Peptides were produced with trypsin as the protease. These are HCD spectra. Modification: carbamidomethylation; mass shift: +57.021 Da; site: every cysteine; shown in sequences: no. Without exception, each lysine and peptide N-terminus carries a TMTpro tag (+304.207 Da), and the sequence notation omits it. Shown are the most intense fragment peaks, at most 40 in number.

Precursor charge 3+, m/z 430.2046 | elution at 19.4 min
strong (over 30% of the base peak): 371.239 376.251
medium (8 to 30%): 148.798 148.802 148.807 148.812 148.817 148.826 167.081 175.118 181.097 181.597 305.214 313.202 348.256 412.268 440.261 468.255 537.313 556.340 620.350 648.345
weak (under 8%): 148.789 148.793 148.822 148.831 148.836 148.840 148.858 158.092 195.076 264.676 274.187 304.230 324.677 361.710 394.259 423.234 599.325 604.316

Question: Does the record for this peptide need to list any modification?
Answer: Yes, modified as follows: phosphorylation on T3 and phosphorylation on S5.

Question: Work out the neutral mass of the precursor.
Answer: M = (m/z − 1.00728) × 3 = 1287.592 Da.

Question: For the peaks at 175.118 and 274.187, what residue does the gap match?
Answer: The spacing of 99.069 matches valine (V), whose residue mass is 99.068.

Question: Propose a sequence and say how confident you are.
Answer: {"APT(ph)PS(ph)PVR": 0.99}

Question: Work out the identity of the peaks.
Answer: b1+ (376.251); y3+ (371.239); a1+ (348.256); y5-H3PO4+ (537.313); y1+ (175.118); whole tag (305.214); y4-H3PO4+ (440.261); b3-H3PO4+ (556.340); y1-NH3+ (158.092); y2+ (274.187)

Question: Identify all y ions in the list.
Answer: y1, y2 and y3.

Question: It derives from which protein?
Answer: Titin (Ttn, A2ASS6), residues 297 to 304.